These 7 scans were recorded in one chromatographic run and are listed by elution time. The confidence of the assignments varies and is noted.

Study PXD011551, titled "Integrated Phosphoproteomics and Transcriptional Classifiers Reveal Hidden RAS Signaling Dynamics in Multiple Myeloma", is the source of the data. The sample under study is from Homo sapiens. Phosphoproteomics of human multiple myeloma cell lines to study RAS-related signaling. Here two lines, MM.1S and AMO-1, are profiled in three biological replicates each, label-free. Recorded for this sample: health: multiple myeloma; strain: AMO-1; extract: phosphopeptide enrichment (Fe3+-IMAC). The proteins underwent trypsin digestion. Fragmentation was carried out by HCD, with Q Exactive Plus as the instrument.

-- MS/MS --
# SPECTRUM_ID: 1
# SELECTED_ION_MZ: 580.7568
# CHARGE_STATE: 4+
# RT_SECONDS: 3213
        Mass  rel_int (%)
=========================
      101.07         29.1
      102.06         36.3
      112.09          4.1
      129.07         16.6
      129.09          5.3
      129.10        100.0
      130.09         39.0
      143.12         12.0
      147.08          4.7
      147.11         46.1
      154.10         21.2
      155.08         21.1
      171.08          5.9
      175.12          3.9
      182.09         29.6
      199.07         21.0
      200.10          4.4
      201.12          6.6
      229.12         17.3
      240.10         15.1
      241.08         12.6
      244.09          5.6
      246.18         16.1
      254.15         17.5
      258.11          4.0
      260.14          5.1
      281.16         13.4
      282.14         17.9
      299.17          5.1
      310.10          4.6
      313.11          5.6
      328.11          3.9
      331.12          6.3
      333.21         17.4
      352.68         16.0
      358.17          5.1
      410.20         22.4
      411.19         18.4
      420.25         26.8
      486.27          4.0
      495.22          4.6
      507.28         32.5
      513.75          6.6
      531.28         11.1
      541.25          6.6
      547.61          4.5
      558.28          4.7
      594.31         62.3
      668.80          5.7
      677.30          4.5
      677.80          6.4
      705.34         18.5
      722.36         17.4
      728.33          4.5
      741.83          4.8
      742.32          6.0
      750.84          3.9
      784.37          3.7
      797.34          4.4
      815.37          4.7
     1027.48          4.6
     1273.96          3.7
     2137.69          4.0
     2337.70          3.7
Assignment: QAVEMKNDKS(ph)EEEQSSSSVK - 0.90
Assigned peaks: 147.11: y1, 246.18: y2, 333.21: y3, 420.25: y4, 507.28: y5, 594.31: y6, 722.36: y7, 200.10: b2, 299.17: b3, 129.10: y1-18, 130.09: y1-17, 705.34: y7-17, 352.68: y7-18^2, 182.09: b2-18, 281.16: b3-18, 282.14: b3-17, 410.20: b4-18, 411.19: b4-17, 541.25: b5-18, 784.37: b7-17, 1027.48: b9-17, 513.75: b9-18^2, 750.84: b13-98^2, 101.07: a1, 201.12: int. VE-28, 229.12: int. VE, 240.10: int. EQ-18, 258.11: int. EQ, 260.14: int. MK, 358.17: int. KND, 102.06: imm. E

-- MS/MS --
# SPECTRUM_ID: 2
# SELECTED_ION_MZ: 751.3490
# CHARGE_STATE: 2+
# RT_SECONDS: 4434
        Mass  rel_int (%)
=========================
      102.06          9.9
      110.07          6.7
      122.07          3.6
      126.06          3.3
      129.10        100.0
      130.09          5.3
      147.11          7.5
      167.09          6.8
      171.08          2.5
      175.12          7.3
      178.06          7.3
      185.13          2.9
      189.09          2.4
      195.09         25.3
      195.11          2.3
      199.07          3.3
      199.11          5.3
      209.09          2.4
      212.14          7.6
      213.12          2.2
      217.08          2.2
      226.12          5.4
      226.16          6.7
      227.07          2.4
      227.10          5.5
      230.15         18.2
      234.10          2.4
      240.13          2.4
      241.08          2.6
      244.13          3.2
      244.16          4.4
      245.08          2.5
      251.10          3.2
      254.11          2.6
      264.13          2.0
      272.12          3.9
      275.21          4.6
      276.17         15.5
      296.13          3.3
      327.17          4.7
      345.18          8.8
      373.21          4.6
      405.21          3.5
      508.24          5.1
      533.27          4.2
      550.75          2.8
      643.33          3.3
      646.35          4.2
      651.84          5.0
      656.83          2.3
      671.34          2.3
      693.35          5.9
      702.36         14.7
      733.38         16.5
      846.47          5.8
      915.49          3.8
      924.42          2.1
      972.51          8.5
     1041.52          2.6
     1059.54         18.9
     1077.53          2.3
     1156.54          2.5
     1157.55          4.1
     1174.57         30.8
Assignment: TKDSGS(ph)ISLQETR - 0.95; TKDS(ph)GSISLQETR - 0.05
Positional isomers that this scan does not fully resolve.
Assigned peaks under the best match: 175.12: y1, 276.17: y2, 405.21: y3, 533.27: y4, 646.35: y5, 733.38: y6, 846.47: y7, 230.15: b2, 345.18: b3, 915.49: y8-98, 972.51: y9-98, 1059.54: y10-98, 1174.57: y11-98, 651.84: y12-98^2, 212.14: b2-18, 213.12: b2-17, 327.17: b3-18, 671.34: b7-98, 702.36: precursor-98^2, 102.06: imm. E

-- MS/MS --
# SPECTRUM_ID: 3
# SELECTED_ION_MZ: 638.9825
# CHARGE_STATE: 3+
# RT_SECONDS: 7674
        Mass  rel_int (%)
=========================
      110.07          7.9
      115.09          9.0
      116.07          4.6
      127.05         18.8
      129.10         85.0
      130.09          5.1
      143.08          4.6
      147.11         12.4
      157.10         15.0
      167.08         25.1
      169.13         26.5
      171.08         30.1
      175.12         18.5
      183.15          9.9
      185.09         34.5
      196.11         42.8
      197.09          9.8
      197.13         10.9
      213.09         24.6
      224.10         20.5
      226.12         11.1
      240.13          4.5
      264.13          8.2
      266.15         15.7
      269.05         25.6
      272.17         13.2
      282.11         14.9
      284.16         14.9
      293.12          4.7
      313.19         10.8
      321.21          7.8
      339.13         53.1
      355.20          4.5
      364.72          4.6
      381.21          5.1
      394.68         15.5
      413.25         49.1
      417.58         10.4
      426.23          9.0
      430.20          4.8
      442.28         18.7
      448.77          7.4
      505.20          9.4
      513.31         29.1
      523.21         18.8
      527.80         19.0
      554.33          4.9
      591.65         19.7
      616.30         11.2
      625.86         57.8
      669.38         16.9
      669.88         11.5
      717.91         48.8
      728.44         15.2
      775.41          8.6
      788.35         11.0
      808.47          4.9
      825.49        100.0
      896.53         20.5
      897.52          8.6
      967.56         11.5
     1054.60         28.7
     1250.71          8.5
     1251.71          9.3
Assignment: TS(ph)PDPSPVSAAPSKAGLPR - 0.90; T(ph)SPDPSPVSAAPSKAGLPR - 0.05
Positional isomers that this scan does not fully resolve.
Assigned peaks under the best match: 175.12: y1, 272.17: y2, 442.28: y4, 513.31: y5, 321.21: y6^2, 728.44: y7, 364.72: y7^2, 825.49: y8, 413.25: y8^2, 896.53: y9, 448.77: y9^2, 967.56: y10, 1054.60: y11, 527.80: y11^2, 1250.71: y13, 625.86: y13^2, 669.38: y14^2, 717.91: y15^2, 775.41: y16^2, 269.05: b2, 808.47: y8-17, 171.08: b2-98, 115.09: int. AA-28, 143.08: int. AA, 157.10: int. PS-28, 167.08: int. PS-18, 169.13: int. PV-28, 185.09: int. PS, 197.13: int. PV, 213.09: int. PD, 240.13: int. AAP, 266.15: int. SPV-18, 284.16: int. SPV, 313.19: int. PSK, 355.20: int. PVSA, 381.21: int. PSPV, 426.23: int. PVSAA, 1251.71: y13 iso1

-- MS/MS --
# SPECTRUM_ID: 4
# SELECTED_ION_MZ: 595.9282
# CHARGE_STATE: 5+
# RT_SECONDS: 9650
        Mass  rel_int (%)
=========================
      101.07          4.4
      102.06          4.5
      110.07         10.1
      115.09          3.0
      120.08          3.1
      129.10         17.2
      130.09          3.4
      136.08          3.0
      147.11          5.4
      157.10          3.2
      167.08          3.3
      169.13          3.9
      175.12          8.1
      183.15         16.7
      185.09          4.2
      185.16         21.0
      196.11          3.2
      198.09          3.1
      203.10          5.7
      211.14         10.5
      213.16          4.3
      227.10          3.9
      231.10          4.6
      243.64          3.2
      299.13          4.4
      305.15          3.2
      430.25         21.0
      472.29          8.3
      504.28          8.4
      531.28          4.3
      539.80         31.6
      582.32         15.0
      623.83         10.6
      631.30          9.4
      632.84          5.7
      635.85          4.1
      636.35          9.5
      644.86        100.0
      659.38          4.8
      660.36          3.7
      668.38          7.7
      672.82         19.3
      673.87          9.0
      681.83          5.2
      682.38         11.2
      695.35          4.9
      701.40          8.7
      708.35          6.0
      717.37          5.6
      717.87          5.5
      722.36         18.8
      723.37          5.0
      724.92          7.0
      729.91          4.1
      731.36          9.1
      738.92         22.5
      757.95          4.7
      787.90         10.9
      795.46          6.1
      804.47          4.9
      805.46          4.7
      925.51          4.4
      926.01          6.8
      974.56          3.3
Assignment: LAGRLPRGS(ph)TGDTVLLPLAQGGHRPLSR - 0.60; LAGRLPRGST(ph)GDTVLLPLAQGGHRPLSR - 0.25
Positional isomers that this scan does not fully resolve.
Assigned peaks under the best match: 175.12: y1, 472.29: y4, 504.28: y9^2, 539.80: y10^2, 644.86: y12^2, 430.25: y12^3, 701.40: y13^2, 757.95: y14^2, 631.30: b12^2, 681.83: b13^2, 731.36: b14^2, 787.90: b15^2, 531.28: y10-17^2, 635.85: y12-18^2, 636.35: y12-17^2, 582.32: b12-98^2, 632.84: b13-98^2, 672.82: b13-18^2, 682.38: b14-98^2, 722.36: b14-18^2, 738.92: b15-98^2, 795.46: b16-98^2, 183.15: int. LP-28, 185.16: int. VL-28, 211.14: int. LP, 213.16: int. VL, 101.07: imm. Q, 110.07: imm. H

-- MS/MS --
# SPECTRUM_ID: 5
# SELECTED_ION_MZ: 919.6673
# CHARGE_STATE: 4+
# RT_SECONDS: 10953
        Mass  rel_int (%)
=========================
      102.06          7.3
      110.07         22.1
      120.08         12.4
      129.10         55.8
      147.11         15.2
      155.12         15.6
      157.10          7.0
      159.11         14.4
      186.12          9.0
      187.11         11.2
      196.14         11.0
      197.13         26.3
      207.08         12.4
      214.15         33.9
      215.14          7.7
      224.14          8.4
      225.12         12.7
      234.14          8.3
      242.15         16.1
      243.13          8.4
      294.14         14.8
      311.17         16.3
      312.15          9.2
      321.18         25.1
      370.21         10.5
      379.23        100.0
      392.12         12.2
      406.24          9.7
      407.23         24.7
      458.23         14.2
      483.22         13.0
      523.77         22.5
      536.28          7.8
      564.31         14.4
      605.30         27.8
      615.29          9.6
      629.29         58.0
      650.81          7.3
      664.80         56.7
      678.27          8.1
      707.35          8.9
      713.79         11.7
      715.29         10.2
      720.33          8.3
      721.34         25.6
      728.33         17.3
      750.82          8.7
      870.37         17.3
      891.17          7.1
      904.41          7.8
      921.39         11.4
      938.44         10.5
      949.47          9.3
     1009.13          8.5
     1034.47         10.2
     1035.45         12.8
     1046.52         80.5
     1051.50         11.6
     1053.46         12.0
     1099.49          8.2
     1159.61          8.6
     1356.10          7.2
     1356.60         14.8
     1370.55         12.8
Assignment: QLSLEGS(ph)GLGVEDLKDNTPSGKSDDDFADFHSSK - 0.45; QLS(ph)LEGSGLGVEDLKDNTPSGKSDDDFADFHSSK - 0.45
Positional isomers that this scan does not fully resolve.
Assigned peaks under the best match: 147.11: y1, 234.14: y2, 321.18: y3, 458.23: y4, 605.30: y5, 720.33: y6, 938.44: y8, 1053.46: y9, 1370.55: y12, 870.37: y16^2, 1099.49: y20^2, 1356.10: y25^2, 904.41: y25^3, 242.15: b2, 129.10: y1-18, 224.14: b2-18, 225.12: b2-17, 311.17: b3-18, 312.15: b3-17, 214.15: a2, 370.21: int. PSGK, 102.06: imm. E, 110.07: imm. H, 120.08: imm. F, 1356.60: y25^2 iso1

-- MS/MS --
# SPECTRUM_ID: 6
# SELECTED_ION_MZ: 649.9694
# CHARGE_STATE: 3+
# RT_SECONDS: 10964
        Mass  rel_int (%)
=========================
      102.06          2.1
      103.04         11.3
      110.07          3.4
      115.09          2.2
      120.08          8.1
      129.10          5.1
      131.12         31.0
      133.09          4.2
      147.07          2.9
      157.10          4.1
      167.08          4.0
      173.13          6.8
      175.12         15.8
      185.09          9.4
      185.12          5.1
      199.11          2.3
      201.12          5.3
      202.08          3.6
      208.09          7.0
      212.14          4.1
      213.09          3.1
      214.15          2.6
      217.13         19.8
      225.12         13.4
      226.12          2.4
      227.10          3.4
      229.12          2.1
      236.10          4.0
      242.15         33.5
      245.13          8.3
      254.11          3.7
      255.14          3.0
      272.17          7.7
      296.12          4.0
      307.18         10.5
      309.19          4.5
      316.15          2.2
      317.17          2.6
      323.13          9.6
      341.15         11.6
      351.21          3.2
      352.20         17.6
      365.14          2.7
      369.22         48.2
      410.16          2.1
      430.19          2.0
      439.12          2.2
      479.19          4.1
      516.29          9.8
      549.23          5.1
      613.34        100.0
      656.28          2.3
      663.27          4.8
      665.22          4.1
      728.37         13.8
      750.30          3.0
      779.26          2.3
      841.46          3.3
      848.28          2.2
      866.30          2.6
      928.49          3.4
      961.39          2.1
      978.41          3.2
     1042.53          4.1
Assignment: LQPSSS(ph)PENSLDPFPPR - 0.70; LQPSS(ph)SPENSLDPFPPR - 0.20; LQPS(ph)SSPENSLDPFPPR - 0.10
Positional isomers that this scan does not fully resolve.
Assigned peaks under the best match: 175.12: y1, 272.17: y2, 369.22: y3, 185.12: y3^2, 516.29: y4, 613.34: y5, 307.18: y5^2, 728.37: y6, 841.46: y7, 928.49: y8, 1042.53: y9, 242.15: b2, 255.14: y2-17, 351.21: y3-18, 352.20: y3-17, 225.12: b2-17, 214.15: a2, 157.10: int. PS-28, 167.08: int. PS-18, 173.13: int. SL-28, 185.09: int. PS, 199.11: int. PE-28, 201.12: int. SL, 202.08: int. NS, 213.09: int. DP, 217.13: int. PF-28, 227.10: int. PE, 229.12: int. LD, 245.13: int. PF, 316.15: int. SLD, 323.13: int. PEN-18, 341.15: int. PEN, 430.19: int. NSLD, 439.12: int. PSSS(ph), 665.22: int. PSSS(ph)PE, 102.06: imm. E, 120.08: imm. F

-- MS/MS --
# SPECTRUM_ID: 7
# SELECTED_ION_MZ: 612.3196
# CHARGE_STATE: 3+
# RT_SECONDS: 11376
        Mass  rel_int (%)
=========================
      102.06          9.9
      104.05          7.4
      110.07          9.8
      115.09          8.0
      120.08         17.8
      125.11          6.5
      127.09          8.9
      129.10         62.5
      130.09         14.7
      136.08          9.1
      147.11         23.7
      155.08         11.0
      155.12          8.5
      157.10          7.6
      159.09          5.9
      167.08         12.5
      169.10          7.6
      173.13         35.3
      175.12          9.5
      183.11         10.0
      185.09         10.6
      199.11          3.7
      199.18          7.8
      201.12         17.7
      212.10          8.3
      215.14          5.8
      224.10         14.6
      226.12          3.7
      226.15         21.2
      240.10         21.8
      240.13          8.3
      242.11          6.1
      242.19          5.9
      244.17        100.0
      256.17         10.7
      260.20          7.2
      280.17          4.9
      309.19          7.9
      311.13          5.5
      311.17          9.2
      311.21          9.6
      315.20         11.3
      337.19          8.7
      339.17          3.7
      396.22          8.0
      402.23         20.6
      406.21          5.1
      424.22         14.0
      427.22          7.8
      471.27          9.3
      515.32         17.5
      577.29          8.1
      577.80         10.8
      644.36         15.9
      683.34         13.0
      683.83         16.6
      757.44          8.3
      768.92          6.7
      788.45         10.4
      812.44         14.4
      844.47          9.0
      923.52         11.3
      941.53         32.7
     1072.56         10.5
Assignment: LSGPS(ph)LKMPSLEISAPK - 0.90; LS(ph)GPSLKMPSLEISAPK - 0.10
Positional isomers that this scan does not fully resolve.
Assigned peaks under the best match: 147.11: y1, 244.17: y2, 315.20: y3, 402.23: y4, 515.32: y5, 644.36: y6, 757.44: y7, 844.47: y8, 941.53: y9, 471.27: y9^2, 1072.56: y10, 201.12: b2, 129.10: y1-18, 130.09: y1-17, 226.15: y2-18, 923.52: y9-18, 768.92: y15-98^2, 812.44: y16-98^2, 183.11: b2-18, 240.13: b3-18, 337.19: b4-18, 424.22: b5-98, 173.13: a2, 127.09: int. GP-28, 155.08: int. GP, 157.10: int. PS-28, 167.08: int. PS-18, 169.10: int. AP, 185.09: int. PS, 224.10: int. SGP-18, 242.11: int. SGP, 242.19: int. LK, 427.22: int. PSLE, 102.06: imm. E, 104.05: imm. M